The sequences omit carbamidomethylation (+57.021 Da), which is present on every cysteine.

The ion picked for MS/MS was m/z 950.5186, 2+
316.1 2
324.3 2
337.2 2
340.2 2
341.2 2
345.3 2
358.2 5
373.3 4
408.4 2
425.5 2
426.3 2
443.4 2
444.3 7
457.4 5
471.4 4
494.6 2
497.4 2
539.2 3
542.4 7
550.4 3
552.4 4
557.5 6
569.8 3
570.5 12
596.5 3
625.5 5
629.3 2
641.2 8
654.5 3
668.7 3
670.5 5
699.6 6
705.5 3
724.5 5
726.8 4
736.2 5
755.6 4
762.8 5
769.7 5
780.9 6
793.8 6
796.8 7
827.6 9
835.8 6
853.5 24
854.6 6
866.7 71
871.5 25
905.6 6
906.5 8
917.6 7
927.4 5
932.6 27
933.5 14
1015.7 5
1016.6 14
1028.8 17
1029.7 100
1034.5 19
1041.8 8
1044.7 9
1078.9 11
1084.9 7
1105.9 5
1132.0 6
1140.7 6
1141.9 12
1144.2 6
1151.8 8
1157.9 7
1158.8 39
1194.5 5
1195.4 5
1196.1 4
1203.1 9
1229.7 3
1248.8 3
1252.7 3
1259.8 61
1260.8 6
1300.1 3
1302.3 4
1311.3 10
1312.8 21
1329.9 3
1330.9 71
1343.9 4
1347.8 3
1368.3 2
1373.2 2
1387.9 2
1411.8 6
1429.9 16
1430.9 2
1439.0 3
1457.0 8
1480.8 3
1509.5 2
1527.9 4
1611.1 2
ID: LDELVATEYPVLLATSR(+10)
Match confidence: 0.99
Modifications: a heavy SILAC label on R17; Molecular formula: C79[13C]6H140N16[15N]4O28; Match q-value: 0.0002; Neutral mass: 1899.023 Da
Fragment matches: b3-H2O at 340.2; b3 at 358.2; y3 at 373.3; a4 at 443.4; y4 at 444.3; b4 at 471.4; a5 at 542.4; b5-H2O at 552.4; y5 at 557.5; b5 at 570.5; y6 at 670.5; b7-H2O at 724.5; y15-H2O 2+ at 827.6; b8-H2O at 853.5; b8-H2O M+1 at 854.6; y8 at 866.7; b8 at 871.5; b9-H2O at 1016.6; y9 at 1029.7; b9 at 1034.5; y10-H2O at 1140.7; y10 at 1158.8; y11 at 1259.8; y11 M+1 at 1260.8; y12-H2O at 1312.8; y12 at 1330.9; b12 at 1343.9; y13-H2O at 1411.8; y13 at 1429.9; y13 M+1 at 1430.9; b13 at 1457.0; b14 at 1527.9

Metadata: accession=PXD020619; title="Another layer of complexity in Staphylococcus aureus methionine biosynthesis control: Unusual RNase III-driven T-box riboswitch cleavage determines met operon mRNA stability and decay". Sample: Staphylococcus aureus subsp. aureus str. Newman. Recorded for this sample: strain: Newman; material: cells; medium: chemically defined medium without methionine; treatment: methionine addition after methionine deprivation; dose: 10 mM methionine. Peptides were produced with trypsin as the protease. Fragment tolerance: 0.5 m/z.